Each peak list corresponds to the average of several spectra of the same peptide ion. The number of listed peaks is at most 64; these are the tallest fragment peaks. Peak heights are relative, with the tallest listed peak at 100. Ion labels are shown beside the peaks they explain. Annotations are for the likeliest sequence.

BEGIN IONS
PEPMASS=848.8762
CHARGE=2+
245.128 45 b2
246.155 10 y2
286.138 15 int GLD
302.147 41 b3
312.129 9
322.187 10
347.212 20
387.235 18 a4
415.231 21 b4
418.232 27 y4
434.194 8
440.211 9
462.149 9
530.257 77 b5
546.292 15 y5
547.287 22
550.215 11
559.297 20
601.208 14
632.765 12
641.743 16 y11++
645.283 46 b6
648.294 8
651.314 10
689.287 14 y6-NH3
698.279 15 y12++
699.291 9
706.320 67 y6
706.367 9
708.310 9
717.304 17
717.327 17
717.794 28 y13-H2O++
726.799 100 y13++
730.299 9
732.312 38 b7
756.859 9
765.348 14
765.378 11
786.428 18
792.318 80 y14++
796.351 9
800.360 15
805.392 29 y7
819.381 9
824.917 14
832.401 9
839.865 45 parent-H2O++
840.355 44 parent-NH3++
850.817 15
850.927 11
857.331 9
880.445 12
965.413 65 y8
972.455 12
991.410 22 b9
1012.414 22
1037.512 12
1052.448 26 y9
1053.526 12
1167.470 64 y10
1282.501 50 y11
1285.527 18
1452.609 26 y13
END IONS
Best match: LMGLDN(deam)SC(cam)VC(cam)QATAR, 99%
Mods: deamidation on N6, carbamidomethylation on C8 and carbamidomethylation on C10
Monoisotopic mass: 1695.7379 Da
Intensity explained: 69%
Cleavages seen: 12 of 14
Stretches of unproven order: A12-T13, A14-R15

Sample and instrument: Organism of origin: Zea mays. Peptides were fragmented with CID.